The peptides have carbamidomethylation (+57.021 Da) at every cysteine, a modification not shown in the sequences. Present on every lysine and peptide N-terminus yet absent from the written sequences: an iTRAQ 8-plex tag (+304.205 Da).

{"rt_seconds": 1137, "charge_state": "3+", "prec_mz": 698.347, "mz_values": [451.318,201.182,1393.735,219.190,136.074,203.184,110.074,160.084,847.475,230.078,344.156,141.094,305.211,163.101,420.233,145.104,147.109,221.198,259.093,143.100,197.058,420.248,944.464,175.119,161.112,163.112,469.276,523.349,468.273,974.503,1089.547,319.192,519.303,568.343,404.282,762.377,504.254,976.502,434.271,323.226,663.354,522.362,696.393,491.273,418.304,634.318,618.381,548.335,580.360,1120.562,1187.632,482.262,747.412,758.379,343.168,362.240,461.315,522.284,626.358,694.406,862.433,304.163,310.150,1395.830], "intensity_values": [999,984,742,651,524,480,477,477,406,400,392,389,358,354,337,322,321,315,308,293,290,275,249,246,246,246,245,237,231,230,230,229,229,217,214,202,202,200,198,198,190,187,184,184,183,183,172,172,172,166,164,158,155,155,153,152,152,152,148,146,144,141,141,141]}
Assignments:
* 305.211 = intact tag
* 944.464 = b5
* 175.119 = y1
* 762.377 = y6
Proposed sequence: SFFEEHLHTDEEIR (60%); alternatively something else (40%)
Precursor neutral mass: 2092.019 Da

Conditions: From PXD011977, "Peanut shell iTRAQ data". The sample under study is from Arachis hypogaea. Recorded for this sample: run type: fraction series; material: shell; extract: high-pH reversed-phase peptide fraction; itraq channels: mixed treatment conditions. The protease used was trypsin. Analysis was carried out on TripleTOF 5600.